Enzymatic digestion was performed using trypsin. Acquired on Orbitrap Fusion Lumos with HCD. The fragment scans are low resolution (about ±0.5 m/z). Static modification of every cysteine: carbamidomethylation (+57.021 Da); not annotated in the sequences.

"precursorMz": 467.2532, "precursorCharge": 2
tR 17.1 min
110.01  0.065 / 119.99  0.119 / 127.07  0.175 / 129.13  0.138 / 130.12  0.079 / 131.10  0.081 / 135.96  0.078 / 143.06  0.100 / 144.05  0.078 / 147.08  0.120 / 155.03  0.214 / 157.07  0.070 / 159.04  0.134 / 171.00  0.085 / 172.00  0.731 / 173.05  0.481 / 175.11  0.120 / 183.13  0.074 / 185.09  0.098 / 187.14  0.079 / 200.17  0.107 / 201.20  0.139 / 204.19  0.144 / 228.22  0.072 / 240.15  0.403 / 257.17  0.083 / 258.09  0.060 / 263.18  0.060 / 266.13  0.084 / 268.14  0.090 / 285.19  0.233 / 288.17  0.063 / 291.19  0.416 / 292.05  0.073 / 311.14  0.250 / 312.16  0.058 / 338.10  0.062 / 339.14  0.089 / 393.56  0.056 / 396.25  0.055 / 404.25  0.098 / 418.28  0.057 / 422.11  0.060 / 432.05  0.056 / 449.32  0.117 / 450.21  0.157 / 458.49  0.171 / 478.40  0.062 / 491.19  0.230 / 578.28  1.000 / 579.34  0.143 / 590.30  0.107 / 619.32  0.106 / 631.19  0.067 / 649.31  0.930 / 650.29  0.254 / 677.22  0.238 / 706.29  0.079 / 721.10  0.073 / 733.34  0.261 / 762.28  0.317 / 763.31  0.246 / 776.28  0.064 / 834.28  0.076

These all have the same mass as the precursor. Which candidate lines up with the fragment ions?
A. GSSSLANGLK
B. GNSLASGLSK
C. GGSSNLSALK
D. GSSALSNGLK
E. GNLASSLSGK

Answer: E
For the b and y ions, the match counts are 2 for A, 6 for B, 3 for C, 2 for D and 10 for E.

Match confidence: 0.99
Annotation:
y6	578.28
y7	649.31
b2	172.00
y3	291.19
y8	762.28
y7 13C	650.29
b3	285.19
y5	491.19
b2-NH3	155.03
precursor-H2O++	458.49
y2	204.19
y6 13C	579.34
y1-H2O	129.13
y1	147.08
y4	404.25
b3-NH3	268.14
b4-NH3	339.14
a3	257.17
y2-NH3	187.14
y7-H2O	631.19
b4-H2O	338.10